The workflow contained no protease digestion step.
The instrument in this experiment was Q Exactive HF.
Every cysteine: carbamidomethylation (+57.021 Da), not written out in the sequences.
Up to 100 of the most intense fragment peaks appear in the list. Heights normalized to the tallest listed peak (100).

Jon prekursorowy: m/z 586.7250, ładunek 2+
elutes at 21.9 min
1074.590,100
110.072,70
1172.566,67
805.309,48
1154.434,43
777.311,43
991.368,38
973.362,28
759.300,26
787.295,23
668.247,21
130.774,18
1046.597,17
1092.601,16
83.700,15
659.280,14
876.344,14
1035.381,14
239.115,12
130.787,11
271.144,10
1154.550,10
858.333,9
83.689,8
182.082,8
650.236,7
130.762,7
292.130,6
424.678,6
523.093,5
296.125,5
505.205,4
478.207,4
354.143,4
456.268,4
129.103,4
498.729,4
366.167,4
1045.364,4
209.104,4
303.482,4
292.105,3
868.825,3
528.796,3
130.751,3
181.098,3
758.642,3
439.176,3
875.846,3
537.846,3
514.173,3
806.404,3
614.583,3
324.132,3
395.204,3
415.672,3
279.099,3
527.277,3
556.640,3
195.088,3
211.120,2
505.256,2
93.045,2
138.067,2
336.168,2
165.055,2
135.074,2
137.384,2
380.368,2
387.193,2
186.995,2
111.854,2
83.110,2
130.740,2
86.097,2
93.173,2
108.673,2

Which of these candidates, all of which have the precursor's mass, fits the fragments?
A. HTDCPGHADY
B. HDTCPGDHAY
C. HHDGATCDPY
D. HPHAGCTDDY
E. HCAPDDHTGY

A: HTDCPGHADY. b and y ions that find a matching peak: 11 for A, 8 for B, 3 for C, 4 for D and 3 for E.

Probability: 0.99
Annotation:
- 182.08: y1
- 505.21: y4
- 659.28: y6
- 1035.38: y9
- 239.12: b2
- 354.14: b3
- 514.17: b4
- 668.25: b6
- 805.31: b7
- 876.34: b8
- 991.37: b9
- 279.10: y2-18
- 650.24: b6-18
- 787.30: b7-18
- 858.33: b8-18
- 973.36: b9-18
- 211.12: a2
- 777.31: a7
- 324.13: internal HAD
- 478.21: internal PGHAD
- 110.07: imm H